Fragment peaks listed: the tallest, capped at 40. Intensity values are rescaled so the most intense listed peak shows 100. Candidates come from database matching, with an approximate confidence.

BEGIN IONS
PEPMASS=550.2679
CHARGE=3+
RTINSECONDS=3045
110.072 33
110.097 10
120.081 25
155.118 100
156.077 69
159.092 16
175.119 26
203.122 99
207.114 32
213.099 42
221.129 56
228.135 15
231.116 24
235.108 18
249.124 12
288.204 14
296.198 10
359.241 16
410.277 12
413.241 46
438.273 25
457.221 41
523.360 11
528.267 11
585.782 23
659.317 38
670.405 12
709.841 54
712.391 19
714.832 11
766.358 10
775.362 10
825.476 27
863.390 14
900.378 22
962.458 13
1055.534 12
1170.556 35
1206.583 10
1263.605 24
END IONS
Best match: VMTFDDDIRVPFGH
Posterior probability: 0.99
Alternatives: none close
Elemental formula: C74H109N19O22S
Calculated mass: 1647.7715 Da
Bond coverage: 10 of 13
From protein: Armadillo repeat-containing protein 6 (ARMC6, Q6NXE6)
Position in protein: 248-261
Precursor neutral mass: 1647.782 Da
Order not fixed by the main ion series: R9-V10, P11-F12
Marked peaks:
110.072	immonium H
120.081	immonium F
156.077	y(1)
203.122	a(2)
213.099	y(2)
221.129	internal-TF-CO
231.116	b(2)
249.124	internal-TF
413.241	y(7)++
457.221	y(4)
528.267	y(9)++
585.782	y(10)++
659.317	y(11)++
709.841	y(12)++
712.391	y(6)
766.358	y(13)-H2O++
775.362	y(13)++
825.476	y(7)
1055.534	y(9)
1170.556	y(10)

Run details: Species: Homo sapiens. The spectra were recorded with HCD fragmentation.